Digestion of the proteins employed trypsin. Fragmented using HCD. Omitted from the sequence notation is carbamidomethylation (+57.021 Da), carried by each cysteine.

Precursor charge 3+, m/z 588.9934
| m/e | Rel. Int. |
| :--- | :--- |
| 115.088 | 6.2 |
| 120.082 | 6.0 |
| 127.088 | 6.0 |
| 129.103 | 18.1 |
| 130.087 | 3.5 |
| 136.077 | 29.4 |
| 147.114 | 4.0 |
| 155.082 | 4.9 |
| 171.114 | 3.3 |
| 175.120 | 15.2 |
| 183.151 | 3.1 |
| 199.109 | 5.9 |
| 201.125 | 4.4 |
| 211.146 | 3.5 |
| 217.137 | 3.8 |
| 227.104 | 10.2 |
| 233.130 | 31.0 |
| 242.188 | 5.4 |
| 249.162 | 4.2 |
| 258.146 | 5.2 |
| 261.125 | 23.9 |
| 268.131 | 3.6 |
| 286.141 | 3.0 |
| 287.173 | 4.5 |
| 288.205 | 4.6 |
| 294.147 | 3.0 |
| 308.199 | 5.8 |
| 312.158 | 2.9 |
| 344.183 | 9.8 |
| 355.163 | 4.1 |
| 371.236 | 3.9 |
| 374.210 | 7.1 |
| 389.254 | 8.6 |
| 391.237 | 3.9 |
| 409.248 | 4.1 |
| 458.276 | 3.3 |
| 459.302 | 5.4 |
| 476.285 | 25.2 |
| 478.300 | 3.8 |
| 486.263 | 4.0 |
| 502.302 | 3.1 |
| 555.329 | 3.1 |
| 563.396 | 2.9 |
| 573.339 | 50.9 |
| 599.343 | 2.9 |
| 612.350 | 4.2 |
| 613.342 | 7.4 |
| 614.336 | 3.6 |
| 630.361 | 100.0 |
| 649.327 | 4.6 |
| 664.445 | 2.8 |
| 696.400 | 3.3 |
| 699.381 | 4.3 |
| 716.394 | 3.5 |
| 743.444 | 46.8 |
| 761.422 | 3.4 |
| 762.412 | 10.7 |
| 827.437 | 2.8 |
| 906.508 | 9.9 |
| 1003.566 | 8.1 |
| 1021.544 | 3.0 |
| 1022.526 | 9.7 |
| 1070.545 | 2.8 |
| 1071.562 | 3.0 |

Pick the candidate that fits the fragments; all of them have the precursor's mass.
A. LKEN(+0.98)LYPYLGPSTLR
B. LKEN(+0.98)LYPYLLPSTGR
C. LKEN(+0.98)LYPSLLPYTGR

(A)
The counts of b and y ions that match are 16 for A, 11 for B and 8 for C.

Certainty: 0.99
What each peak is:
- 175.120: y1+
- 288.205: y2+
- 389.254: y3+
- 476.285: y4+
- 573.339: y5+
- 287.173: y5++
- 630.361: y6+
- 743.444: y7+
- 906.508: y8+
- 1003.566: y9+
- 242.188: b2+
- 371.236: b3+
- 486.263: b4+
- 599.343: b5+
- 762.412: b6+
- 1022.526: b8+
- 458.276: y4-H2O+
- 555.329: y5-H2O+
- 612.350: y6-H2O+
- 613.342: y6-NH3+
- 127.088: internal-GP-CO
- 155.082: internal-GP
- 171.114: internal-LG
- 233.130: internal-YP-CO
- 258.146: internal-KE
- 261.125: internal-YP
- 268.131: internal-PST-H2O
- 286.141: internal-PST
- 374.210: internal-LYP
- 136.077: imm Y